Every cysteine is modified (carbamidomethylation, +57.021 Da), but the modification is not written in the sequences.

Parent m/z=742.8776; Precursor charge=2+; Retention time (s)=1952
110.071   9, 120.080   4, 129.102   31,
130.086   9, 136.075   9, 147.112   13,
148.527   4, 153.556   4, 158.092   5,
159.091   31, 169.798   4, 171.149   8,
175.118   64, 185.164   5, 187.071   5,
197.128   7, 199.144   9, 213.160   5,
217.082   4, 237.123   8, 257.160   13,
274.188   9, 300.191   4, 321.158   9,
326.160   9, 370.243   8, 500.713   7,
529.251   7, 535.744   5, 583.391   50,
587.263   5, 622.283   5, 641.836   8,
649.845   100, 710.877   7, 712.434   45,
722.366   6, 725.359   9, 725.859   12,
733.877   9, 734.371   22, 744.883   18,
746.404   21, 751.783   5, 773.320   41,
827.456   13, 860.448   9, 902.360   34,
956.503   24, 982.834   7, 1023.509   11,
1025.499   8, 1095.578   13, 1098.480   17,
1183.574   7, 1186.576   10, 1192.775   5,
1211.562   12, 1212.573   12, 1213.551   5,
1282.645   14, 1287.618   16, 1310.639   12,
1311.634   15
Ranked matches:
1. GEWREDEPVLVR (firm)
Error: -0.9 ppm
Share of listed intensity explained: 63%
Backbone bonds with an ion: 8 of 11
Taxon: Prevotella intermedia
Neutral mass: 1483.741 Da
Ion assignments: 158.092 is y1-NH3, 159.091 is Imm-W, 175.118 is y1, 185.164 is internal VL-CO, 187.071 is b2, 197.128 is internal PV, 213.160 is internal VL, 257.160 is y2-NH3, 274.188 is y2, 370.243 is y3-NH3, 529.251 is b4, 583.391 is y5, 649.845 is y10^2+, 712.434 is y6, 733.877 is precursor-H2O^2+, 773.320 is b6, 827.456 is y7, 902.360 is b7, 956.503 is y8, 1095.578 is y9-NH3, 1098.480 is b9, 1183.574 is a10, 1211.562 is b10, 1212.573 is b10 13C, 1282.645 is a11, 1310.639 is b11, 1311.634 is b11 13C

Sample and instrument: The sample originates from Prevotella intermedia ATCC 25611 = DSM 20706. Recorded for this sample: strain: ATCC 25611. The digestion used trypsin. The instrument used was Orbitrap Fusion Lumos.